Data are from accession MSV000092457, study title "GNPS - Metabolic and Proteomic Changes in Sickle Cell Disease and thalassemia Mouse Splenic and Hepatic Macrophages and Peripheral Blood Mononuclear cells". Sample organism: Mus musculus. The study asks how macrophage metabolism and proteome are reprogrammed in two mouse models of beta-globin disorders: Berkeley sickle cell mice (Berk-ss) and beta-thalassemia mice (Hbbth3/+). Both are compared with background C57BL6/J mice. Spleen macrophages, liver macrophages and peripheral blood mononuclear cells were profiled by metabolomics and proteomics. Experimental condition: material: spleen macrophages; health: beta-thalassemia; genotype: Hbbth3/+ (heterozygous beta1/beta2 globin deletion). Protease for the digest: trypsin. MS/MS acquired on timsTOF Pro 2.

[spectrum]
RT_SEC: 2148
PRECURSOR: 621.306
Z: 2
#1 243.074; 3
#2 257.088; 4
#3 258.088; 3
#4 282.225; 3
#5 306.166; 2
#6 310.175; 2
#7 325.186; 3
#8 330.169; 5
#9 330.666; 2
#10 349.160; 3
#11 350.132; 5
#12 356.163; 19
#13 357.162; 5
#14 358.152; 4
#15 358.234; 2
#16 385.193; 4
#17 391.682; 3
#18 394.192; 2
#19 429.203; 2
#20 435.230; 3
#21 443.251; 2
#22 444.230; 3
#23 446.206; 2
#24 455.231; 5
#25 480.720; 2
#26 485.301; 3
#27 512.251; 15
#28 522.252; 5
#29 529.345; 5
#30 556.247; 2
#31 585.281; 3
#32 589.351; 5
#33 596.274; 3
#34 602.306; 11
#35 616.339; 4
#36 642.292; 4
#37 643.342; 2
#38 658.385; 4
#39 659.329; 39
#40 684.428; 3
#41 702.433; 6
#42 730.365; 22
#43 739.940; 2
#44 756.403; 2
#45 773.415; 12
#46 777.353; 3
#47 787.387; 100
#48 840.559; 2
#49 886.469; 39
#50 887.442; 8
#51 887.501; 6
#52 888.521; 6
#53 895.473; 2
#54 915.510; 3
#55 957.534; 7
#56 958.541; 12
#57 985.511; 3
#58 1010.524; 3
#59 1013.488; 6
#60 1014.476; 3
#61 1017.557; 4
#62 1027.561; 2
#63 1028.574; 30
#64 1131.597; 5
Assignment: C(pyrocam)LVVGAGPC(cam)GLR
Confidence: likely, 75%
Observed mass: 1240.597 Da
Assignments:
internal PC(cam) 258.09
y6^2+ 330.17
b3 356.16
y8^2+ 394.19
b4 455.23
b5 512.25
y5-17 585.28
y5 602.31
y6 659.33
y7 730.37
y8 787.39
y10 985.51